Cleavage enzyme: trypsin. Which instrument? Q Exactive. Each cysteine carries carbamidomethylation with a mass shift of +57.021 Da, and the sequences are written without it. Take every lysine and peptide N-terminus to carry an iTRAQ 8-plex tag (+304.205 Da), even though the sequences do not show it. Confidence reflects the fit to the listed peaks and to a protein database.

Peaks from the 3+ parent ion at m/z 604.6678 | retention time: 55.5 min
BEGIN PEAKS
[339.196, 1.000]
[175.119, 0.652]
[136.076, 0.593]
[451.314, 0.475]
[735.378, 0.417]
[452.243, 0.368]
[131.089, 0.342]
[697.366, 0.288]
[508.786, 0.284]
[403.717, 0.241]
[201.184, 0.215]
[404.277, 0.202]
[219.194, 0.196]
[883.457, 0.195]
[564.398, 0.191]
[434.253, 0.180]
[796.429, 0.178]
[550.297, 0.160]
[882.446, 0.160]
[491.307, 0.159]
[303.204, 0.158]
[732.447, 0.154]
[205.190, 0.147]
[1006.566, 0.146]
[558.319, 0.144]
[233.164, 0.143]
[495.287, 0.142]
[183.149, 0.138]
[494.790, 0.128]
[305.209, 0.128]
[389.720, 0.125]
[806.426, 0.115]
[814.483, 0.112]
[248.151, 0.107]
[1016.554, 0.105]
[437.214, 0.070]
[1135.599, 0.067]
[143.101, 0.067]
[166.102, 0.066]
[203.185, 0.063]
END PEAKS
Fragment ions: 175.119 = y1; 305.209 = tag ion; 339.196 = b3^2+; 403.717 = b4^2+; 437.214 = y3; 452.243 = b5^2+; 508.786 = b6^2+; 550.297 = y4; 558.319 = b7^2+; 697.366 = y5; 796.429 = y6; 806.426 = b4; 1006.566 = y8; 1016.554 = b6; 1135.599 = y9
Match: RTDEPLVFLFDR
Confidence in the match: 99%
Alternatives: nothing close
Modifications: only the fixed ones | Mass error: -3.8 ppm | Bonds covered: 8 of 11 | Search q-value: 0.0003 | Protein: IkappaB kinase (A0A0U2YPJ0) | Protein positions: 410-421 | Taxon: Ctenopharyngodon idella | Observed mass: 1810.982 Da | Order taken from the database: R1-D3, F10-D11